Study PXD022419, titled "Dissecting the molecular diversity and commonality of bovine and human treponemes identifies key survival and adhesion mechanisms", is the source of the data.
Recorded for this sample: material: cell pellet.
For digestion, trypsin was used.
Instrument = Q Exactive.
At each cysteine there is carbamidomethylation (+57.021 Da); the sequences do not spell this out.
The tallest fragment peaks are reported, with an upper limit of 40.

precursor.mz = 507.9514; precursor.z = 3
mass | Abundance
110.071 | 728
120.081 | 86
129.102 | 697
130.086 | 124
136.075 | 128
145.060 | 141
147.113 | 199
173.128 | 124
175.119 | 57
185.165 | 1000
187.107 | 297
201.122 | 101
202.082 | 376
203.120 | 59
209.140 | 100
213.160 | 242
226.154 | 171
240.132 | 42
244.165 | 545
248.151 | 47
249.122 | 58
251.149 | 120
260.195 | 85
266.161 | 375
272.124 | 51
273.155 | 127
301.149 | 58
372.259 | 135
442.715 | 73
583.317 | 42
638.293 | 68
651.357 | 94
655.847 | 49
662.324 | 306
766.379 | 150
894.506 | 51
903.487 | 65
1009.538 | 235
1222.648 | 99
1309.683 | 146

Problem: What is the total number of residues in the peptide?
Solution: 15 amino acid residues.

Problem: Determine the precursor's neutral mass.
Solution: Taking the proton mass 1.00728 off the m/z and then multiplying by 3 gives 1520.832 Da.

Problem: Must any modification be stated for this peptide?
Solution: No reportable modification.

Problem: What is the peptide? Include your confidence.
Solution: {"VLSGGVDSNALHKPK": "99%"}

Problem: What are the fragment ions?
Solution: 185.165: a2, 110.071: immonium H, 129.102: y1-H2O, 244.165: y2, 202.082: internal-SN, 266.161: internal-HK, 213.160: b2, 1009.538: y9, 147.113: y1, 226.154: y2-H2O, 1309.683: y13, 145.060: internal-SG, 372.259: y3, 130.086: y1-NH3, 173.128: internal-LS-CO, 251.149: internal-LH, 201.122: internal-LS, 1222.648: y12, 301.149: internal-SGGV, 894.506: y8, 272.124: internal-GVD, 583.317: y11^2

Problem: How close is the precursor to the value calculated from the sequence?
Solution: The calculated m/z comes out at 507.9510, for an error of +0.8 ppm.